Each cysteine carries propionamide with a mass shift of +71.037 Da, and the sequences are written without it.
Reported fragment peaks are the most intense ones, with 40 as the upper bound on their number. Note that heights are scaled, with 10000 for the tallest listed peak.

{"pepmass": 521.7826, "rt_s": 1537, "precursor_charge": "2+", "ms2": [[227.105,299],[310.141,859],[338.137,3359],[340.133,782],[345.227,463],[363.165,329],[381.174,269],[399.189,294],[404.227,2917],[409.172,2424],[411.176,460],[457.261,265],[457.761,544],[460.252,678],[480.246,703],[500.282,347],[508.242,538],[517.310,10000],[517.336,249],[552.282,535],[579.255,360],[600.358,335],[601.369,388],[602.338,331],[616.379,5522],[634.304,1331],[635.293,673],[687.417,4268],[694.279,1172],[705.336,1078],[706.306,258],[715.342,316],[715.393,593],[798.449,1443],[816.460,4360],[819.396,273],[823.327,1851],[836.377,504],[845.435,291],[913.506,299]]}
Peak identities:
ion	m/z
y3 +QTR	404.227
y4 +L	517.310
y5 +V	616.379
y6 +A	687.417
y7 +E	816.460
y8 +P	913.506
y8^2	457.261
b2 +EP	227.105
y4-NH3	500.282
y7-H2O	798.449
b3-H2O	338.137
b4-H2O	409.172
b5-H2O	508.242
Likeliest peptide: EPEAVLQTR - 0.99
Modified residues: none | Monoisotopic mass: 1041.5455 Da | Mass error: +5.0 ppm | Intensity explained: 69% | Bonds covered: 6 of 8 | Protein's organism: Homo sapiens | Neutral mass: 1041.551 Da

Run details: Source organism: Homo sapiens. Recorded for this sample: material: cerebral cortex; clinical group: Alzheimer disease; extract: sarkosyl-insoluble fraction. Proteolytic enzyme: trypsin. Data were collected on timsTOF Pro.